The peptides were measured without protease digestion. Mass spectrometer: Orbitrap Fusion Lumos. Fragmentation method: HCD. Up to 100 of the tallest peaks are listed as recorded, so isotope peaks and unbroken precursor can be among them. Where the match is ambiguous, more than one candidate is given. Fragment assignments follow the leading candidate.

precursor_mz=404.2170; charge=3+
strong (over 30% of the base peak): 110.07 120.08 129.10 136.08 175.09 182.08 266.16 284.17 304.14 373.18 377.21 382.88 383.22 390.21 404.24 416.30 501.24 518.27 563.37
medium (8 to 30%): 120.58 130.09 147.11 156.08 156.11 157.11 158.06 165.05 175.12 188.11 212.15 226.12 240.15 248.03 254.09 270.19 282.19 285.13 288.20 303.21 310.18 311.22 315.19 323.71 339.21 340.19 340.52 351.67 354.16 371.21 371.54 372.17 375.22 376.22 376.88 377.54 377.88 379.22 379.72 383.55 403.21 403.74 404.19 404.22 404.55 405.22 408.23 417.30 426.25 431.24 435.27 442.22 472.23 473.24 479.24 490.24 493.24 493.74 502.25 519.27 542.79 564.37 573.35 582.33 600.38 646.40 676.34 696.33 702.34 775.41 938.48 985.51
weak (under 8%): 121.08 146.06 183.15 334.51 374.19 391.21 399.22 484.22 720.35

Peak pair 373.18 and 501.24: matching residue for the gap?
The gap amounts to 128.06; the matching residue is glutamine (Q) at residue mass 128.06.

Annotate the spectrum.
120.08 immonium F; 120.58 b2-18(2+); 121.08 immonium F 13C; 129.10 y1-18; 130.09 y1-17; 147.11 y1; 240.15 b2-18; 282.19 y4(2+); 303.21 y2; 373.18 b3; 374.19 b3 13C; 382.88 precursor-64(3+); 383.22 precursor-64(3+) 13C; 383.55 precursor-64(3+) 13C2; 404.22 precursor(3+); 404.55 precursor(3+) 13C; 416.30 y3; 417.30 y3 13C; 484.22 b4-17; 501.24 b4; 502.25 b4 13C; 563.37 y4; 564.37 y4 13C; 646.40 y5-64

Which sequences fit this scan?
RTDQM[Oxidation]FLRK
Reliability: high

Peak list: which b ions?
b3 and b4.

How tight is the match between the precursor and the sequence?
Error +0.3 ppm vs. calculated m/z 404.2169.